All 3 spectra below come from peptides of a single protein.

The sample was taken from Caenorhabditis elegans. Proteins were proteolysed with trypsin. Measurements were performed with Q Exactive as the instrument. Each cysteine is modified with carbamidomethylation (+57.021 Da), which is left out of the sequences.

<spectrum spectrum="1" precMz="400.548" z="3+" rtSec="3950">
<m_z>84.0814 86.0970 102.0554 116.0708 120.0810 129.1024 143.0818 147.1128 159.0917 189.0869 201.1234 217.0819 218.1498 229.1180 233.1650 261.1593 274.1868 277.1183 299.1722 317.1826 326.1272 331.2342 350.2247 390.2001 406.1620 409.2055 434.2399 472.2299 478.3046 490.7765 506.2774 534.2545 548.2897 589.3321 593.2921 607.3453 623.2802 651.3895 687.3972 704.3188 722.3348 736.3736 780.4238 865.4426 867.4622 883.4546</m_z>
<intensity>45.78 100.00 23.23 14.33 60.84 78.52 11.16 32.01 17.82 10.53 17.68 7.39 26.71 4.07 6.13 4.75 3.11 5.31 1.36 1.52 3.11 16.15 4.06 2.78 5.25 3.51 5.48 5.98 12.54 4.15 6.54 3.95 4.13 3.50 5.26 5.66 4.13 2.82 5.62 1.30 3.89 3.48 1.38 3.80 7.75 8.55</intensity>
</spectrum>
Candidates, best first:
1. STKFEEFLAK (99%)
Interpreted peaks: 84.0814 immonium K-NH3 | 86.0970 immonium L/I | 102.0554 immonium E | 120.0810 immonium F | 129.1024 y1-H2O | 147.1128 y1 | 189.0869 b2 | 201.1234 y2-NH3 | 218.1498 y2 | 233.1650 int(FL-CO) | 261.1593 int(FL) | 277.1183 int(FE) | 299.1722 b3-H2O | 317.1826 b3 | 331.2342 y3 | 390.2001 int(EFL) | 406.1620 int(FEE) | 478.3046 y4 | 506.2774 y8++ | 534.2545 int(KFEE) | 548.2897 y9-NH3++ | 589.3321 y5-H2O | 593.2921 b5 | 607.3453 y5 | 704.3188 b6-H2O | 722.3348 b6 | 865.4426 y7-H2O | 883.4546 y7

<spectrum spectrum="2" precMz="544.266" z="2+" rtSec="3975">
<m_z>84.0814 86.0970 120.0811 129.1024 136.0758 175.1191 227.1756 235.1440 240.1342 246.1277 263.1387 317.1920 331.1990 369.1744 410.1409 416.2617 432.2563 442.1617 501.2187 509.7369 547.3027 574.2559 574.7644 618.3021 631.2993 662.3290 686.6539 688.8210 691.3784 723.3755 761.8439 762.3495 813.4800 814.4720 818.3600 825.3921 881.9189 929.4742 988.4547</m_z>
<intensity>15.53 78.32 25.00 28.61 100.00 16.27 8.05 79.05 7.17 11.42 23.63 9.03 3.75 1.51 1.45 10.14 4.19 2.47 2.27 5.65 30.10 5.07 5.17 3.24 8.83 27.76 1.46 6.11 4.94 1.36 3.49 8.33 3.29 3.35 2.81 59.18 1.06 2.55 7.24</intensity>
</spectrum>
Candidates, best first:
1. VYYDMVAAR (99%)
Interpreted peaks: 136.0758 immonium Y | 175.1191 y1 | 235.1440 a2 | 263.1387 b2 | 317.1920 y3 | 410.1409 int(YDM) | 416.2617 y4 | 442.1617 int(YYD) | 547.3027 y5 | 662.3290 y6 | 825.3921 y7 | 988.4547 y8

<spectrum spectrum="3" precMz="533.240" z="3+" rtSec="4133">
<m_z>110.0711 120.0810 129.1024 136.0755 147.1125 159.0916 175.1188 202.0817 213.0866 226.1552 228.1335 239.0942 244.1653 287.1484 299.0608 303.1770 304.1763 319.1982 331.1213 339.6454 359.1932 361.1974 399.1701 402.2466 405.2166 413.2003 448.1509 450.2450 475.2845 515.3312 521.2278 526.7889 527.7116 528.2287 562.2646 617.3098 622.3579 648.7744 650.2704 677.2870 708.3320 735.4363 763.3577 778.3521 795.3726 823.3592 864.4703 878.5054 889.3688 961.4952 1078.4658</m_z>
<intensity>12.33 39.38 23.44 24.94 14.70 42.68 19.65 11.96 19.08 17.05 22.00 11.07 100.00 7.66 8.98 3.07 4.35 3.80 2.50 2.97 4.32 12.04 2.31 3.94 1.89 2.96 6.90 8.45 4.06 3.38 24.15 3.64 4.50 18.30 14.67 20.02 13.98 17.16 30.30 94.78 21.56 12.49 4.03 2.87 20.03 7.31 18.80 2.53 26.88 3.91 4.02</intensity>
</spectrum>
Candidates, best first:
1. SPVEDFQSGSNFQR (90%)
Interpreted peaks: 120.0810 immonium F | 175.1188 y1 | 303.1770 y2 | 413.2003 b4 | 450.2450 y3 | 528.2287 b5 | 778.3521 y7-NH3 | 795.3726 y7
Further peaks fit a co-eluting peptide: FREEDPDWYDPK (3+), giving 147.1125 y1 | 244.1653 y2 | 304.1763 b2 | 359.1932 y3 | 562.2646 b4 | 677.2870 b5 | 708.3320 y5 | 823.3592 y6 | 889.3688 b7

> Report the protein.
2-oxoglutarate dehydrogenase, mitochondrial (ogdh-1, O61199).

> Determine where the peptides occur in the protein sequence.
STKFEEFLAK (266-275), SPVEDFQSGSNFQR (872-885), VYYDMVAAR (910-918).

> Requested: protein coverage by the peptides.
3% of the sequence (33 out of 1029 residues).